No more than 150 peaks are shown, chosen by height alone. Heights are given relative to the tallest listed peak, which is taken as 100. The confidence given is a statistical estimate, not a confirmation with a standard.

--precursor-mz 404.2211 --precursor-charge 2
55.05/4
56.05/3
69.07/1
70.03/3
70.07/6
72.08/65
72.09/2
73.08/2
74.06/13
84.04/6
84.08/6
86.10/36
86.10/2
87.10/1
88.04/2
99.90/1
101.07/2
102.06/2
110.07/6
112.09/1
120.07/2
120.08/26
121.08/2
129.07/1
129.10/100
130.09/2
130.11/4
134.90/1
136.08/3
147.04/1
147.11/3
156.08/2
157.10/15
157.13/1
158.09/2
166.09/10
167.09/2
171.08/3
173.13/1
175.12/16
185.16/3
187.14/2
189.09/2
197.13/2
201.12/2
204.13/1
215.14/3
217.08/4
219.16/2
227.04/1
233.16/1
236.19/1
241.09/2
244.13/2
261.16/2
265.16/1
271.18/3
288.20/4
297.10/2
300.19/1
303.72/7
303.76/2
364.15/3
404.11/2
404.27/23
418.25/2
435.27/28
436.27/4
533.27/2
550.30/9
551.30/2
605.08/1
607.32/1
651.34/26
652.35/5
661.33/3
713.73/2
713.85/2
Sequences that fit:
  GVTDFLR - very high
Modified residues: none | Calculated mass: 806.4287 Da | Precursor mass error: -1.2 ppm | Intensity explained: 73% | Backbone bonds with an ion: 5 of 6 | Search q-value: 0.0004 | Protein: Endonuclease MutS2 (mutS2, A0A3F3H1U5) | Protein positions: 767-773 | Species: Fructobacillus tropaeoli | Precursor neutral mass: 806.428 Da
Peak identities: V immonium = 72.08, V immonium 13C = 73.08, T immonium = 74.06, L/I immonium = 86.10, L/I immonium 13C = 87.10, D immonium = 88.04, R-17 immonium = 112.09, F immonium = 120.08, F immonium 13C = 121.08, a(2) = 129.10, a(2) 13C = 130.11, b(2) = 157.10, y(1)-17 = 158.09, internal VT-28 = 173.13, y(1) = 175.12, internal TD-28 = 189.09, internal VT = 201.12, internal TD = 217.08, internal FL-28 = 233.16, internal FL = 261.16, y(2)-17 = 271.18, y(2) = 288.20, internal TDF = 364.15, y(3)-17 = 418.25, y(3) = 435.27, y(3) 13C = 436.27, y(4)-17 = 533.27, y(4) = 550.30, y(4) 13C = 551.30, y(5) = 651.34, y(5) 13C = 652.35

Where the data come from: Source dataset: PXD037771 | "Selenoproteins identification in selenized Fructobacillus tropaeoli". Species: Fructobacillus tropaeoli. The sample: strain: CRL 2034; material: cell-free extract; medium: MRSf; time: 24 h growth; extract: size-exclusion chromatography selenium peak fraction, trypsin digest. Protein digestion was performed with trypsin. Instrument: Q Exactive HF; fragmentation: HCD.